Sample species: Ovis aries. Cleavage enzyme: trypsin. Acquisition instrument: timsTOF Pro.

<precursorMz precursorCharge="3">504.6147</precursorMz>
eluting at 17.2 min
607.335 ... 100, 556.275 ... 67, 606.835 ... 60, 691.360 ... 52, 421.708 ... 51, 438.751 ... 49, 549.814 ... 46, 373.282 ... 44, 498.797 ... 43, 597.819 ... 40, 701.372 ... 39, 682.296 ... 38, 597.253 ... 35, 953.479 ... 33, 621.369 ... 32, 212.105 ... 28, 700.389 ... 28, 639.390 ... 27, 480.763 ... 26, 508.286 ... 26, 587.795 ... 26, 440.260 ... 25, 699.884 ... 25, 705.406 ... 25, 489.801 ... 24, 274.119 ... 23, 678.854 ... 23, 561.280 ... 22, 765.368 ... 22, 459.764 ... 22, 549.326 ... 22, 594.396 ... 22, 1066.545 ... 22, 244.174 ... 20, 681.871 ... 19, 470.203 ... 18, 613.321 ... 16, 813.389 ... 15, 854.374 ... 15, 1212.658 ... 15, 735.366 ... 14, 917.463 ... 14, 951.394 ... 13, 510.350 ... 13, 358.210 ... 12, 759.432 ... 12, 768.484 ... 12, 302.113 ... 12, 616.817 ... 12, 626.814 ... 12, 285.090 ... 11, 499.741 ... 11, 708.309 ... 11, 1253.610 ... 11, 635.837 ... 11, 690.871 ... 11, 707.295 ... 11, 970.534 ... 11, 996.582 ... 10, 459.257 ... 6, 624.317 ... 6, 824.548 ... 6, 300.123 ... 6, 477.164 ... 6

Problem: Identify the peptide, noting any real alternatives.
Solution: {"IWDTTQKEHLLK": "99%"}

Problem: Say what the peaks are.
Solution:
606.835 y10²⁺
691.360 y11-NH3²⁺
373.282 y3
498.797 y8²⁺
597.819 y10-H2O²⁺
621.369 y5-H2O
700.389 y11²⁺ M+1
639.390 y5
508.286 internal KEHL
699.884 y11²⁺
561.280 b9-H2O²⁺
549.326 y9²⁺
1212.658 y10
358.210 internal TQK
626.814 b10²⁺
690.871 y11-H2O²⁺
996.582 y8
459.257 internal TTQK

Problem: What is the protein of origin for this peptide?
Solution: WD repeat domain 1 (WDR1, A0AC11ASA1), residues 84 to 95; number of other genes with the same peptide: 1.

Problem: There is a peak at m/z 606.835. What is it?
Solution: That's y10²⁺ at m/z 606.835, in other words the last 10 residues (DTTQKEHLLK), charge 2+.

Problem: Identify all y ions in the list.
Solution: y3, y5, y8, y9, y10 and y11.

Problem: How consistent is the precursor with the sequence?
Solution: Calculated m/z 504.6121 implies an error of +5.2 ppm.